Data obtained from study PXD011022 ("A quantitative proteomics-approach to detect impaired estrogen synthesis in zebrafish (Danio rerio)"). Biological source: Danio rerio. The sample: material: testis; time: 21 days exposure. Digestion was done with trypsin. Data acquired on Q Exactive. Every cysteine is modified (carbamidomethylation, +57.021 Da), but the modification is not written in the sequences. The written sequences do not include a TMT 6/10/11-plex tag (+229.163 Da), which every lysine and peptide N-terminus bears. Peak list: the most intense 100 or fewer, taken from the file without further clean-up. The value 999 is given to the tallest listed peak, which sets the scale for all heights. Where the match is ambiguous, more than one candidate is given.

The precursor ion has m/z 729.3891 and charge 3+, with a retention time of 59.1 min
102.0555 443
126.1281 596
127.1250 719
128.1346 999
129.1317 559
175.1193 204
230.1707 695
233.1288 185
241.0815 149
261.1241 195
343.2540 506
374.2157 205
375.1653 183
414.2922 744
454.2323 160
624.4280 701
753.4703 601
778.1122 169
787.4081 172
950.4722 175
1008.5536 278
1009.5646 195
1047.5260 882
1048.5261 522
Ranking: {"IAPLEEGSLPYNVAEAQR": "secure"}
Mods: only the fixed ones | Formula: C94[13C]4H157N24[15N]O31 | Calculated mass: 2185.1582 Da | Precursor mass error: -5.8 ppm | Matched intensity: 95% | Backbone bonds with an ion: 9 of 17 | Precursor neutral mass: 2185.145 Da | Residues the ladder does not order: P3-L4, E6-L9, N12-E15, A16-Q17
Peak labels: y1 at 175.12 | y3 at 374.22 | y7 at 787.41 | y8 at 950.47 | y9 at 1047.53 | b1 at 343.25 | b2 at 414.29 | b4 at 624.43 | b5 at 753.47 | b8-H2O at 1008.55 | internal PY-CO at 233.13 | internal PY at 261.12 | internal PYN at 375.17 | imm(E) at 102.06 | cleaved tag at 230.17 | tag reporter at 126.13 | tag reporter at 127.13 | tag reporter at 128.13 | tag reporter at 129.13 | b8-H2O isotope at 1009.56 | y9 isotope at 1048.53